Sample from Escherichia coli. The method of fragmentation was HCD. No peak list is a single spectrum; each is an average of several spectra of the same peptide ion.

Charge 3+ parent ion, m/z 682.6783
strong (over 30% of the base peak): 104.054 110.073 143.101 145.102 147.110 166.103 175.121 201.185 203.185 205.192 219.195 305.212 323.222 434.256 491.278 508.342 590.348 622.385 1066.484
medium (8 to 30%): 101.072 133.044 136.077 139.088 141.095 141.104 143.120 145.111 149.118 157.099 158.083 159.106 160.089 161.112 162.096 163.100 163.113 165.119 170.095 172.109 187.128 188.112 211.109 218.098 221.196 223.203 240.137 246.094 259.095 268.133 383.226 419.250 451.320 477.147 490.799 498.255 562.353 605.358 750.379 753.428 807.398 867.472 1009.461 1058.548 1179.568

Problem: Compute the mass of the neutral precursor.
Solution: That works out to 2045.013 Da: (m/z − 1.00728) × 3.

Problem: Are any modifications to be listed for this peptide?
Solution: Yes, it is modified: an iTRAQ 8-plex tag on the N-terminus, carbamidomethylation on C4 and an iTRAQ 8-plex tag on K14.

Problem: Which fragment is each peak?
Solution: 451.320 = y1 +K[+304.2054], 508.342 = y2 +G, 622.385 = y3 +N, 753.428 = y4 +M, 867.472 = y5 +N, 434.256 = b1 +[+304.2054]-E, 491.278 = b2 +G, 590.348 = b3 +V, 750.379 = b4 +C[+57.0215], 807.398 = b5 +G, 1009.461 = b7 +SD, 1066.484 = b8 +G, 1179.568 = b9 +L, 605.358 = y3-NH3, 562.353 = a3, 104.054 = Imm-M, 133.044 = Imm-C(cam), 305.212 = tag ion

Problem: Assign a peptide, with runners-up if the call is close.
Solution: [+304.2054]-EGVC[+57.0215]GSDGLNMNGK[+304.2054]
Confidence in the match: almost certain, 99%

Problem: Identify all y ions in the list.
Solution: y1, y2, y3, y4 and y5.